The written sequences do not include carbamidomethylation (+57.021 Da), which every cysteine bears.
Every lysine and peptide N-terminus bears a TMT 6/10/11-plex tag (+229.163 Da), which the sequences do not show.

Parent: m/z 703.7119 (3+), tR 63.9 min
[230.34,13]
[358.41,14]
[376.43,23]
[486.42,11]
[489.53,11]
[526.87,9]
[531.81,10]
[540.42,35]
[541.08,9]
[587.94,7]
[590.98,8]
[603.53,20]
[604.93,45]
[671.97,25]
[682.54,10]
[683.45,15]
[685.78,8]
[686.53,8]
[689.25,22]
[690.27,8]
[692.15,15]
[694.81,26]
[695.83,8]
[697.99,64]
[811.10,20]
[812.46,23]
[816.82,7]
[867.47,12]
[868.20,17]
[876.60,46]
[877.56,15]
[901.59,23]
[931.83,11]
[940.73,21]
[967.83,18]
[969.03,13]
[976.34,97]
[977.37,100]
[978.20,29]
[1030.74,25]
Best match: unidentified

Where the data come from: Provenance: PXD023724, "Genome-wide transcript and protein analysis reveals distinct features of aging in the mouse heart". Taxonomy: Mus musculus. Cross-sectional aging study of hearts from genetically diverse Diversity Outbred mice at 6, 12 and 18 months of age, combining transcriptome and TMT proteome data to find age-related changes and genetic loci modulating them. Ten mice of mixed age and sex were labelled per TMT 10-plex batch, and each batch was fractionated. Conditions of this sample: strain: Diversity Outbred; material: heart; mixed in run: 10 mice of ages 6, 12 and 18 months, both sexes. Proteins were subjected to digestion with trypsin. Setup: Orbitrap Fusion, CID. The fragment scans are low resolution (about ±0.5 m/z).